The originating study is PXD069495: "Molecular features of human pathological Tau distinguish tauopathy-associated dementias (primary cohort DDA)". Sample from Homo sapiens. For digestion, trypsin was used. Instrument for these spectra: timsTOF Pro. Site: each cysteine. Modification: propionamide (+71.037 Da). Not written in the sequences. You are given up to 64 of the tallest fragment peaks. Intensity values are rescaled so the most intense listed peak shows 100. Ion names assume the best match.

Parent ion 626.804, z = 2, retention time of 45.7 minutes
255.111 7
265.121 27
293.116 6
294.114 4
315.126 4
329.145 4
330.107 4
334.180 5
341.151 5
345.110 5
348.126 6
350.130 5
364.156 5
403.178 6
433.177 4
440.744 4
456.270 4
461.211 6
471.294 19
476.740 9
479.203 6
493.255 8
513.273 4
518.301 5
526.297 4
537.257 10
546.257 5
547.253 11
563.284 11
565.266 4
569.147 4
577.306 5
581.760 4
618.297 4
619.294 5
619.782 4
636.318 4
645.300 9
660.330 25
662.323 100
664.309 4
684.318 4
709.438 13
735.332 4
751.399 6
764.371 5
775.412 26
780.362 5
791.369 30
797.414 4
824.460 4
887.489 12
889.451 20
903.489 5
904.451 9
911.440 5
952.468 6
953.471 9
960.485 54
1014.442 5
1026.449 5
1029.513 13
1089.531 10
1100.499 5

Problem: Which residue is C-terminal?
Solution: Arginine, written R.

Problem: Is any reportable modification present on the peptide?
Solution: Negative.

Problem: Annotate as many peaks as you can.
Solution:
a2: 265.121
b2: 293.116
b3: 364.156
y4-H2O: 547.253
y4: 565.266
parent-NH3(2+): 618.297
y5-NH3: 645.300
y5: 662.323
y6: 775.412
y7: 889.451
y8: 960.485
y9: 1089.531

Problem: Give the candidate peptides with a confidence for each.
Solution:
1) YEANLPENFR, probability 0.99

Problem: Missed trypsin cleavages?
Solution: It has none.

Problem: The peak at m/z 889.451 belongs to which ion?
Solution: The signal at m/z 889.451 is annotated y7: the last 7 residues (NLPENFR), charge 1+.

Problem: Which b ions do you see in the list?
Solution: b2 and b3.